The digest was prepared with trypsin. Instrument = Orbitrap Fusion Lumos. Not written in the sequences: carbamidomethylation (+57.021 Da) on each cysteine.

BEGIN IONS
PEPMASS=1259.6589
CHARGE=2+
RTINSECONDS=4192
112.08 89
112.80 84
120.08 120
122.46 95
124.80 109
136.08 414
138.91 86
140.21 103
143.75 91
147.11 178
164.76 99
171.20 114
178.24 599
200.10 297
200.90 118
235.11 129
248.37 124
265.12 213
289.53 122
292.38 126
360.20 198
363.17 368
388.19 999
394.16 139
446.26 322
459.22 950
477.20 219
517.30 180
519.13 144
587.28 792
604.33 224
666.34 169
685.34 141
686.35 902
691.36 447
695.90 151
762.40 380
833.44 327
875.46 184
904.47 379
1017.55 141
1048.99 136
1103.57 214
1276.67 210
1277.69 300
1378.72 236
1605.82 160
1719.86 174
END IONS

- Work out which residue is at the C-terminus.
  Lysine, i.e. K.

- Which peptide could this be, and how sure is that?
  [-17.0265]-QIYAQVINDLTGTTLAAASSAGLEK
Confidence in the match: 0.99

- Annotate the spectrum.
  imm(Y): 136.08
y1: 147.11
int. AQ: 200.10
int. YA: 235.11
a3: 360.20
int. YAQ: 363.17
b3: 388.19
y4: 446.26
b4: 459.22
y5: 517.30
b5: 587.28
y6: 604.33
b6: 686.35
y7: 691.36
y8: 762.40
y9: 833.44
y10: 904.47
y11: 1017.55
y14: 1276.67
y17: 1605.82
y18: 1719.86

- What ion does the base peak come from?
  You are looking at b3 at m/z 388.19, which corresponds to the first 3 residues (QIY), charge 1+.

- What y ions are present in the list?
  y1, y4, y5, y6, y7, y8, y9, y10, y11, y14, y17 and y18.

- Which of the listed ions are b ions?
  b3, b4, b5 and b6.